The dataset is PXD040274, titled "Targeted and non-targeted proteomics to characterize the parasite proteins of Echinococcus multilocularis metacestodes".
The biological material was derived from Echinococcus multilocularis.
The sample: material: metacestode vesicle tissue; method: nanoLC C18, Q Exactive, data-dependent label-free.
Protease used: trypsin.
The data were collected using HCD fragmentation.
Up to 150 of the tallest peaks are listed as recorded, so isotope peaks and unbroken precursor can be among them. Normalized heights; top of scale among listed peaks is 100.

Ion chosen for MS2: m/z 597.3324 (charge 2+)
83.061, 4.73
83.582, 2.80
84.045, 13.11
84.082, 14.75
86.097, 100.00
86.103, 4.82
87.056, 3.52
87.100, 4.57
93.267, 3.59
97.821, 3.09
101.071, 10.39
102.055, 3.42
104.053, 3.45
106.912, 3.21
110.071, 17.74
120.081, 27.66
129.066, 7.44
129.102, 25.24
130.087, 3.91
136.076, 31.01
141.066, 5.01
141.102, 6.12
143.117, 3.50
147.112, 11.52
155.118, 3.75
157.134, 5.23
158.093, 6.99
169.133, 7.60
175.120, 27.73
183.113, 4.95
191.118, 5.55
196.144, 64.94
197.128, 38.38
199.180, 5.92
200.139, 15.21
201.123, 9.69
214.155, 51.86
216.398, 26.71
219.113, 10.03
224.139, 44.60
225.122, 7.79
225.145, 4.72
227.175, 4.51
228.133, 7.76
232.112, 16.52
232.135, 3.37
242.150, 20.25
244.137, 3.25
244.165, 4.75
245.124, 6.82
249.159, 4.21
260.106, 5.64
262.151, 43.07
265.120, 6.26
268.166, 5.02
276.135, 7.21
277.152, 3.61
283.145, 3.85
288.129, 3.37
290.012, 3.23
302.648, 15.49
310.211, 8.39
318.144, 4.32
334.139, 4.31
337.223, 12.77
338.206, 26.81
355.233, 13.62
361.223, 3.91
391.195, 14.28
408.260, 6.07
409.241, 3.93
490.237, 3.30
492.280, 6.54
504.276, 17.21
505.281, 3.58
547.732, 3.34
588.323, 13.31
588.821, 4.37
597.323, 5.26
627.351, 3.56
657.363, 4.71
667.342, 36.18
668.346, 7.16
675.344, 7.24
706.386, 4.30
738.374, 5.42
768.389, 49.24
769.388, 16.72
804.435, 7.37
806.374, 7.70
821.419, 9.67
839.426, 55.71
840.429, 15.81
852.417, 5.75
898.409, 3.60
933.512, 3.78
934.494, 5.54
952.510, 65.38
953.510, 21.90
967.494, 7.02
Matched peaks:
y1 175.120
y2 262.151
y3 391.195
y4 504.276
y5 667.342
y6 768.389
y7 839.426
y8 952.510
b2 242.150
b3 355.233
y1-17 158.093
y2-18 244.137
y2-17 245.124
y7-18 821.419
y8-18 934.494
b2-18 224.139
b2-17 225.122
b3-18 337.223
b3-17 338.206
b4-18 408.260
b4-17 409.241
a1 101.071
a2 214.155
prec-18^2 588.323
int(LL-28) 199.180
int(LL) 227.175
int(YL-28) 249.159
int(TY) 265.120
int(YL) 277.152
imm. E-18 84.045
imm. L/I 86.097
imm. E 102.055
imm. Y 136.076
imm. L/I isotope 87.100
b2-18 isotope 225.145
y4 isotope 505.281
prec-18^2 isotope 588.821
y5 isotope 668.346
y6 isotope 769.388
y7 isotope 840.429
y8 isotope 953.510
Candidate: QLLATYLESR - confident, 99%
Modifications: none; Theoretical neutral mass: 1192.6452 Da; Cleavages seen: 8 of 9; Organism: Echinococcus multilocularis